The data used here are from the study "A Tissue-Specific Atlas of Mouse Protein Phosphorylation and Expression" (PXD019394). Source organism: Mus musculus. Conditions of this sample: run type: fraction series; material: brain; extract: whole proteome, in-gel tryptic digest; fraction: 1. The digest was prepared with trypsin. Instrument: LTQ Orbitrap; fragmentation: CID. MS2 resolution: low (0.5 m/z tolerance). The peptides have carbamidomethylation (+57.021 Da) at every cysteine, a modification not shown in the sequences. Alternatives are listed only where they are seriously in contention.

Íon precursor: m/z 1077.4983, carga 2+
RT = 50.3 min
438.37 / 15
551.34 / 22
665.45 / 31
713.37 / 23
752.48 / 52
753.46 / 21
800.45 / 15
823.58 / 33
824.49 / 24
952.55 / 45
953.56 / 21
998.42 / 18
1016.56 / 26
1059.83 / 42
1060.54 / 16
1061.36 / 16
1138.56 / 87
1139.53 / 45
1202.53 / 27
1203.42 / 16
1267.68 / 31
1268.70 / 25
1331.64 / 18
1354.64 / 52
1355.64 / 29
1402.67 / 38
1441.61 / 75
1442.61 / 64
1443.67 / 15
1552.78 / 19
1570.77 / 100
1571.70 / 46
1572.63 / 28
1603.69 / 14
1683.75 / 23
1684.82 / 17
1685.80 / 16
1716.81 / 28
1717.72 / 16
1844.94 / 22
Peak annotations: 438.37 (y3); 551.34 (y4); 665.45 (y5); 752.48 (y6); 823.58 (y7); 952.55 (y8); 1138.56 (y10); 1267.68 (y11); 1354.64 (y12); 1441.61 (y13); 1570.77 (y14); 1683.75 (y15); 713.37 (b7); 800.45 (b8); 1016.56 (b10); 1202.53 (b12); 1331.64 (b13); 1402.67 (b14); 1603.69 (b16); 1716.81 (b17); 1844.94 (b18); 1552.78 (y14-H2O); 998.42 (b10-H2O); 753.46 (y6 isotope); 953.56 (y8 isotope); 1139.53 (y10 isotope); 1203.42 (b12 isotope); 1268.70 (y11 isotope); 1355.64 (y12 isotope); 1442.61 (y13 isotope); 1571.70 (y14 isotope); 1684.82 (y15 isotope); 1717.72 (b17 isotope)
Best hit: AGNDLIESSEGEEASNLQYK
Probability correct: 99%
Modifications: none
Molecular formula: C89H140N24O38
Theoretical neutral mass: 2152.9760 Da
Precursor error: +2.8 ppm
Intensity explained: 88%
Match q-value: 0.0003
Protein match: Dystonin (Dst, Q91ZU6)
Measured neutral mass: 2152.982 Da
Order not shown by the fragments: A1-L5, G11-E12, Y19-K20